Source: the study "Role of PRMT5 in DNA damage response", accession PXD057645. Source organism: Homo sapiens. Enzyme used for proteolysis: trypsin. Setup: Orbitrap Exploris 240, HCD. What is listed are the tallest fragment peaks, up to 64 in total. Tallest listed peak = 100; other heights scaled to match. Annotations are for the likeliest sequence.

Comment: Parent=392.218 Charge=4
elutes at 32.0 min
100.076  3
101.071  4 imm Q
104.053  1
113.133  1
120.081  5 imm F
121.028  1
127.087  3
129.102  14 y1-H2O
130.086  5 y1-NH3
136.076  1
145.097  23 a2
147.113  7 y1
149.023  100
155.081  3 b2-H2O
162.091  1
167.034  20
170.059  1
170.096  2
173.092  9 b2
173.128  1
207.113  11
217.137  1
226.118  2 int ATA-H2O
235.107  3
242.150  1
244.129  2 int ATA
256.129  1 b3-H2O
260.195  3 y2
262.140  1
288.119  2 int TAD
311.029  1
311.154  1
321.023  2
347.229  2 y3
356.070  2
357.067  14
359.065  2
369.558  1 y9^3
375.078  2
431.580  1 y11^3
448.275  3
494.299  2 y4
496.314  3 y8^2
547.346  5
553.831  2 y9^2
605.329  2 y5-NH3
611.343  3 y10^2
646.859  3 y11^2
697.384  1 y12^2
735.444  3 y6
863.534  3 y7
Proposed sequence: TATADDKKLQFSLK, confident
PTMs: none | Formula: C69H116N18O23 | Explained intensity: 37% | From protein: Transcription factor BTF3 (BTF3, P20290) | Location: 80-93 | Species: Homo sapiens | Precursor neutral mass: 1564.843 Da